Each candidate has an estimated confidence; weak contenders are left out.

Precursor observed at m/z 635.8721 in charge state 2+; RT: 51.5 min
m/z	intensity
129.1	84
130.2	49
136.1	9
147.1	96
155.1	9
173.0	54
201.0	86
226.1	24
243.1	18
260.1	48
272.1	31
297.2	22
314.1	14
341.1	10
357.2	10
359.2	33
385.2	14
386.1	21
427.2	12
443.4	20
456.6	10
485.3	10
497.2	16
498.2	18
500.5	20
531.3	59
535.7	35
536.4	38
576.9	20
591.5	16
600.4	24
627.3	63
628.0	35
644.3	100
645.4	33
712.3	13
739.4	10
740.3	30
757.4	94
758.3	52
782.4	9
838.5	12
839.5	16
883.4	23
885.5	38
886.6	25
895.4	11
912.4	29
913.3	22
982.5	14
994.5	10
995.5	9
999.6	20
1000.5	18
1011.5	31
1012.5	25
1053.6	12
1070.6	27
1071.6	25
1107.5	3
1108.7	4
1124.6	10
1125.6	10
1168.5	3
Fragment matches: y1 = 147.1, y2 = 260.1, y3 = 359.2, y5 = 531.3, y6 = 644.3, y7 = 757.4, y8 = 885.5, y8²⁺ = 443.4, y9 = 999.6, y9²⁺ = 500.5, y10 = 1070.6, y10²⁺ = 535.7, y11²⁺ = 600.4, b2 = 201.0, b3 = 272.1, b4 = 386.1, b7 = 740.3, b9 = 912.4, b10 = 1011.5, b11 = 1124.6, y1-H2O = 129.1, y2-NH3 = 243.1, y7-H2O = 739.4, b5-NH3 = 497.2, b9-NH3 = 895.4, b10-NH3 = 994.5, b11-NH3 = 1107.5, a2 = 173.0, a7 = 712.3, y6 M+1 = 645.4, y7 M+1 = 758.3, y8 M+1 = 886.6, b9 M+1 = 913.3, b10 M+1 = 1012.5
Candidate peptides:
1. AEANKILGDVIK	0.99
Molecular formula: C56H99N15O18 | Calculated monoisotopic mass: 1269.7293 Da | Mass error: +0.3 ppm | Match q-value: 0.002 | Observed mass: 1269.730 Da | Specificity: one end was not made by the enzyme

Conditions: Organism(s): Xenopus laevis. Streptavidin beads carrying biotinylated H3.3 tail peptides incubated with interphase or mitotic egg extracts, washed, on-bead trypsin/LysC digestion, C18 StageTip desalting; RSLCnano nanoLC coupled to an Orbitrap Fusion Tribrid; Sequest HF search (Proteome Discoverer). The digestion used trypsin. Ion dissociation was performed by HCD. Fragment m/z values are accurate only to about 0.5.